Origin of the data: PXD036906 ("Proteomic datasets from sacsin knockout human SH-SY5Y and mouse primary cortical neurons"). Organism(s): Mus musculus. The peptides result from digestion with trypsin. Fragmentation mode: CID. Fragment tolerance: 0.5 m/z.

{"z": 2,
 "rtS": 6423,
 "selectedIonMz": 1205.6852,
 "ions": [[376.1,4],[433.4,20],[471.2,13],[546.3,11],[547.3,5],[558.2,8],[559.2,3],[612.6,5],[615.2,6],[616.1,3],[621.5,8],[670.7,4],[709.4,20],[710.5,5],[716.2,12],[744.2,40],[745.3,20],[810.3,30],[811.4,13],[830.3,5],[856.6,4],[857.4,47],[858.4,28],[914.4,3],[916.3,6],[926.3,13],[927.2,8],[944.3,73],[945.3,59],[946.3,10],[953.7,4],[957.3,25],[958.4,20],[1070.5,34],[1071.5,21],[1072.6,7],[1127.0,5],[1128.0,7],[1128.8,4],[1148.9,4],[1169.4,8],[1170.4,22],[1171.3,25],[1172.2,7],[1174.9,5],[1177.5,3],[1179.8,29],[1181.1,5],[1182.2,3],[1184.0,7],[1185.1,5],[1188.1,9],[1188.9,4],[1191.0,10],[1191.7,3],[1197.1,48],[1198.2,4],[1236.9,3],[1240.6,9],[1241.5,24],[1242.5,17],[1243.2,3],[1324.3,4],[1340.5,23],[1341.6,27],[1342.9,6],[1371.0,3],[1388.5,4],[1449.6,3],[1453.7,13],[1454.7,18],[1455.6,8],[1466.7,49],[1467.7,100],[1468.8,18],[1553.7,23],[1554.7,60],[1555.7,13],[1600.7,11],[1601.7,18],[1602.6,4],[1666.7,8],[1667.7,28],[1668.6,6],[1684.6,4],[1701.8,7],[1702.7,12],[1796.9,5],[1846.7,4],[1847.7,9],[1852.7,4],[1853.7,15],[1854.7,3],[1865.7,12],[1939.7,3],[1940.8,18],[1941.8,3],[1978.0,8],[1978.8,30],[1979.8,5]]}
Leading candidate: [TMT6plex]-LQSGELSPEAVLFTYLGK[TMT6plex] (very strong, 99%)
Formula: C106[13C]8H182N22[15N]2O32
Monoisotopic mass: 2409.3561 Da
Mass error: -0.1 ppm
Protein: Fatty-acid amide hydrolase 1 (Faah, O08914)
Residues: 86-103
Organism: Mus musculus
Assigned peaks: 376.1 = y1, 471.2 = b2, 546.3 = y3, 547.3 = y3 isotope, 558.2 = b3, 559.2 = b3 isotope, 615.2 = b4, 709.4 = y4, 710.5 = y4 isotope, 744.2 = b5, 745.3 = b5 isotope, 810.3 = y5, 811.4 = y5 isotope, 857.4 = b6, 858.4 = b6 isotope, 916.3 = a7, 926.3 = b7-H2O, 927.2 = b7-H2O isotope, 944.3 = b7, 957.3 = y6, 1070.5 = y7, 1071.5 = y7 isotope, 1169.4 = y8, 1170.4 = b9, 1240.6 = y9, 1241.5 = b10, 1242.5 = b10 isotope, 1340.5 = b11, 1449.6 = y11-NH3, 1453.7 = b12, 1466.7 = y11, 1553.7 = y12, 1600.7 = b13, 1666.7 = y13, 1701.8 = b14, 1846.7 = b15-H2O, 1847.7 = b15-NH3, 1978.0 = b16